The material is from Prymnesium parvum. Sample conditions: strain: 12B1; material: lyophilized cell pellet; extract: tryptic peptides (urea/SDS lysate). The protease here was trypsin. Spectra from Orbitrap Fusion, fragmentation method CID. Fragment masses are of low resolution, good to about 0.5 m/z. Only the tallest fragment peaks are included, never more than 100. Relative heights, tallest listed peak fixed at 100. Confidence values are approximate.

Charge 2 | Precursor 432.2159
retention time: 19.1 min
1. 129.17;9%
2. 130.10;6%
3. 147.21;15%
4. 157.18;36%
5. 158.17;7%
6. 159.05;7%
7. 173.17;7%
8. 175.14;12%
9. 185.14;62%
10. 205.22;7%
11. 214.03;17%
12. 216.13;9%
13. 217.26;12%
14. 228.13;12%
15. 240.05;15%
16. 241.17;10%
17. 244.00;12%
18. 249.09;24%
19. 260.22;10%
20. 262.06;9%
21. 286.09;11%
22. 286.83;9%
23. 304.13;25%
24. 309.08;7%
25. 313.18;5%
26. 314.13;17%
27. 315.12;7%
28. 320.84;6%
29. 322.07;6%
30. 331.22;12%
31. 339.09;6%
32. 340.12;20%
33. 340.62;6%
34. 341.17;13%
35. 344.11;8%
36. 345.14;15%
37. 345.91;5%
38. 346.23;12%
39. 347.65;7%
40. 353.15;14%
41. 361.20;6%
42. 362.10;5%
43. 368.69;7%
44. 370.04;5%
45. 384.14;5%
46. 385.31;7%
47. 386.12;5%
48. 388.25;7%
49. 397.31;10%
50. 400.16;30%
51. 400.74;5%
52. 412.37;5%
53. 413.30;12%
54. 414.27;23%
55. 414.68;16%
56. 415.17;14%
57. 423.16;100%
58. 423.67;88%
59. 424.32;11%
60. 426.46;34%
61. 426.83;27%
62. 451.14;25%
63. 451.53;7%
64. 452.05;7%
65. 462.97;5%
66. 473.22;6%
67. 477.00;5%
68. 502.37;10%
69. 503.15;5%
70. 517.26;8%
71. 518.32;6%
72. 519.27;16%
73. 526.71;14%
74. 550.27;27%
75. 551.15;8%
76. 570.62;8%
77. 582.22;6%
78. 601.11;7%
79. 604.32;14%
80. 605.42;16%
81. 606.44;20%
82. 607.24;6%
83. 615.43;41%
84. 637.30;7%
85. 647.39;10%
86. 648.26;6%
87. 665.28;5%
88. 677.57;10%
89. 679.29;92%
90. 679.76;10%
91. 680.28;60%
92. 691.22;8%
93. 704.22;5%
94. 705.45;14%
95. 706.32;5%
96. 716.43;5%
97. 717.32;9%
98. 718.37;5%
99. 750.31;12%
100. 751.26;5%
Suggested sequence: LAEVM(+15.99)ER, firm, 99%
Calculated monoisotopic mass: 862.4219 Da; Precursor error: -5.3 ppm; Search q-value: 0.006; Source protein: Urease (AB1Y20_023302, A0AB34JCS5); Position in protein: 235-241; Protein's organism: Prymnesium parvum; Measured neutral mass: 862.417 Da; Order not fixed by the main ion series: none
Peak labels:
mz,ion
175.14,y1
304.13,y2
451.14,y3
550.27,y4
679.29,y5
340.12,y5 2+
750.31,y6
185.14,b2
314.13,b3
413.30,b4
157.18,a2
286.09,a3 or y2-H2O
423.16,precursor-H2O 2+
551.15,y4 iso1
751.26,y6 iso1